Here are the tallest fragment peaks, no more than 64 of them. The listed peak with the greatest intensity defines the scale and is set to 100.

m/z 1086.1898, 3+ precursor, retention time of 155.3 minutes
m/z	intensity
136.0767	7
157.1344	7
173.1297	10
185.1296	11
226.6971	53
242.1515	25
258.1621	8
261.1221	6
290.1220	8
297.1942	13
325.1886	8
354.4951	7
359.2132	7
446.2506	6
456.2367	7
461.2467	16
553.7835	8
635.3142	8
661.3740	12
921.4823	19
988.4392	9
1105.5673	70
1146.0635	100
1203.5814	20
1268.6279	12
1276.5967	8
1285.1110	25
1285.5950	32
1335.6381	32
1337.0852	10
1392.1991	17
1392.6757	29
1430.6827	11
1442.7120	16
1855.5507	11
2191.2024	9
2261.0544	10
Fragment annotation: 136.0767 is Y immonium, 157.1344 is a2+, 185.1296 is b2+, 242.1515 is b3+, 456.2367 is b5-H2O+, 461.2467 is y4+, 661.3740 is y6+, 921.4823 is y8+, 988.4392 is b9+, 1105.5673 is y10+, 1203.5814 is y22++, 1268.6279 is y11+, 1276.5967 is y23-NH3++, 1285.1110 is y23++, 1335.6381 is y24++, 1392.1991 is y25++, 1442.7120 is y26++
Peptide call: LAGMTLTYDPTTAAIQNGFYPSPYSIATNR plus a sodium ion in place of a proton (+21.982 Da), site not determined (prob. 40%) / none of these (prob. 60%)
Neutral mass: 3255.548 Da

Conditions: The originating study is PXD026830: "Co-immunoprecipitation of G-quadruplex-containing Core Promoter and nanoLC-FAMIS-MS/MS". Sample species: Homo sapiens. Recorded for this sample: strain: HEK293T; material: nuclear extract; extract: pull-down with biotinylated G4-containing core promoter DNA; treatment: vehicle (DMSO). The proteins had been digested by trypsin. Spectra were recorded on Orbitrap Exploris 480 using HCD fragmentation.